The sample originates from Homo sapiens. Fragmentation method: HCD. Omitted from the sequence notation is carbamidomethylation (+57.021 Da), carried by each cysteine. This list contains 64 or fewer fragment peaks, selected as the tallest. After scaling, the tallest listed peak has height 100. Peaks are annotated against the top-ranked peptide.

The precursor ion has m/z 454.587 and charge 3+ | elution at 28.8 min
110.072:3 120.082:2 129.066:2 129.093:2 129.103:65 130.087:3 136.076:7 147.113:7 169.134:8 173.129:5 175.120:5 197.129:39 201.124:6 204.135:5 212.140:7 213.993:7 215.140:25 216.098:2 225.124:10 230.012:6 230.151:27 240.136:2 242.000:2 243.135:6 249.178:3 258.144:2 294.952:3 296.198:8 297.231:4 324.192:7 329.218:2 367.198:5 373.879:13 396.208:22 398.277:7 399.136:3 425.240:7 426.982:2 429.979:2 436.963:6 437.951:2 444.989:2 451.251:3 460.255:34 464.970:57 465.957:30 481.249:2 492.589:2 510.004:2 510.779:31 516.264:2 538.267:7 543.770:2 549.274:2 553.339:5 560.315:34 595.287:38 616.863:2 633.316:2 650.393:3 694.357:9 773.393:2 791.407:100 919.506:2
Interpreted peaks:
  129.103 y1-H2O
  130.087 y1-NH3
  136.076 Y immonium
  147.113 y1
  169.134 internal PV-CO
  173.129 internal VT-CO
  197.129 internal PV
  201.124 internal VT
  204.135 y2
  212.140 internal TK-H2O
  215.140 a2
  225.124 b2-H2O
  230.151 internal TK
  243.135 b2
  324.192 b3-H2O
  329.218 internal VTK
  367.198 y3
  373.879 y11^3+
  396.208 y8^2+
  425.240 b4-H2O
  460.255 y9^2+
  481.249 y4
  510.779 y10^2+
  538.267 y5
  553.339 b5-H2O
  560.315 y11^2+
  595.287 y6
  616.863 y12^2+
  650.393 b6-H2O
  694.357 y7
  791.407 y8
  919.506 y9
Likeliest peptide: ELVTKPVGGNYGK
Confidence: 99%
Elemental formula: C61H100N16O19 | Matched intensity: 75% | Backbone bonds with an ion: 12 of 12 | Precursor neutral mass: 1360.739 Da | Residues the ladder does not order: none